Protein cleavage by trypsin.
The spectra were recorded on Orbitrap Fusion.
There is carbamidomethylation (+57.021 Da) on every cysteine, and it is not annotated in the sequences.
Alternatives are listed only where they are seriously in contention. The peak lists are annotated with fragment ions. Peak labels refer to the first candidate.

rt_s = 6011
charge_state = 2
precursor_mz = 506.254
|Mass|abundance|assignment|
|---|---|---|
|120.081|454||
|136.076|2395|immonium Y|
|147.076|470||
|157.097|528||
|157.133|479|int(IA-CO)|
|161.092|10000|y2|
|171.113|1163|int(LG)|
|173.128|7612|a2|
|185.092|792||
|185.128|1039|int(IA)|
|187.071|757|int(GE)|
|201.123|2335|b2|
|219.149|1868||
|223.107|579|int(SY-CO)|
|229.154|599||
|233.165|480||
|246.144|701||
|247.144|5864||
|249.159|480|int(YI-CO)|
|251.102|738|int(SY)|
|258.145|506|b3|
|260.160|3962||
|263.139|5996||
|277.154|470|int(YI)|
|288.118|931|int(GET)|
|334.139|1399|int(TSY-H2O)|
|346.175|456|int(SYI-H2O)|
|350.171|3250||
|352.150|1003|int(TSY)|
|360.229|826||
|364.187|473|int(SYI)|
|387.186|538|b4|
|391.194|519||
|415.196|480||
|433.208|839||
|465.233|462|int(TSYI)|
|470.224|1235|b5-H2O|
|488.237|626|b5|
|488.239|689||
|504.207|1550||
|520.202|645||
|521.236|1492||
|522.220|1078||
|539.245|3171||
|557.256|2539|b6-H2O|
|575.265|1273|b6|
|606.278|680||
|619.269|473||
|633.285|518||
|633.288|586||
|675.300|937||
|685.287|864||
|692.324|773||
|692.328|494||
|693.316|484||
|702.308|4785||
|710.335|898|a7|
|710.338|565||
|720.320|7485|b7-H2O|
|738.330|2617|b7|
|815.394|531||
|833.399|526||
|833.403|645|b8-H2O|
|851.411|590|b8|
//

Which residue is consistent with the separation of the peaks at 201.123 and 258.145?
Between the peaks lies a gap of 57.022, matching glycine (G), for which the residue mass is 57.021.

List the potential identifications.
SLGETSYIAA [99%]

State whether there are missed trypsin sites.
Missed cleavages: none.